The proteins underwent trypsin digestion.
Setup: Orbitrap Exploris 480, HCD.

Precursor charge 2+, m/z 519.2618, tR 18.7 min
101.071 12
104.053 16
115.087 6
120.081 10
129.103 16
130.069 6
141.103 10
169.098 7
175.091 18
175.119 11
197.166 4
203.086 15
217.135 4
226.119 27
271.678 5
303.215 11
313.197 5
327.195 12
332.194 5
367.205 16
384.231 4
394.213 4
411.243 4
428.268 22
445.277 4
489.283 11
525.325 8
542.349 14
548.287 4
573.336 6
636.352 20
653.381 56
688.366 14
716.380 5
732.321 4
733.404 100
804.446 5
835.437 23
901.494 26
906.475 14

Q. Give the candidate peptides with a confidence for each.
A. MAFDQINAK 99%

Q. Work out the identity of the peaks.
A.
* 332.194 = y_3
* 445.277 = y_4
* 573.336 = y_5
* 688.366 = y_6
* 835.437 = y_7
* 906.475 = y_8
* 203.086 = b_2
* 129.103 = y_1-H2O
* 175.091 = a_2
* 101.071 = imm Q
* 104.053 = imm M
* 120.081 = imm F
Probably mixed in: KWLPQPAPFGEKR/3 at m/z 518.63, with y_1 175.119, y_2 303.215, b_3 428.268, y_4 489.283, b_4 525.325, y_5 636.352, b_5 653.381, y_6 733.404, y_8 901.494